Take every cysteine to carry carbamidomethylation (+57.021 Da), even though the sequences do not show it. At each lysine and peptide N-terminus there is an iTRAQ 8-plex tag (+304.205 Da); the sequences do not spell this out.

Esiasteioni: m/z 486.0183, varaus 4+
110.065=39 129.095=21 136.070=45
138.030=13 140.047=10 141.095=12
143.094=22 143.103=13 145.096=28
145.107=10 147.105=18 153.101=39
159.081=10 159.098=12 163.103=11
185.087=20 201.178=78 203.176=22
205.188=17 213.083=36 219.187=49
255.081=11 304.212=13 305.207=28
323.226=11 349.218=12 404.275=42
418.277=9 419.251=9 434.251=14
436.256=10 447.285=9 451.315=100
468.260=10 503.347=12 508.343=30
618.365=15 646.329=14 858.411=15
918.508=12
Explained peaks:
ion	m/z
y1 +K	451.315
y3^2 +GV	304.212
b1 +V	404.275
b2 +V	503.347
b3 +D	618.365
ID: VVDGNEMGVEGVK
Estimated probability: 90%
Also possible: -
Molecular formula: C69[13C]14H141N21[15N]2O27S; Monoisotopic mass: 1940.0498 Da; Bonds covered: 5 of 12

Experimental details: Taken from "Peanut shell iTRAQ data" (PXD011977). In terms of species, the sample is from Arachis hypogaea. Sample conditions: run type: fraction series; material: shell; extract: high-pH reversed-phase peptide fraction; itraq channels: mixed treatment conditions. Digest: trypsin. The mass spectrometer was TripleTOF 5600.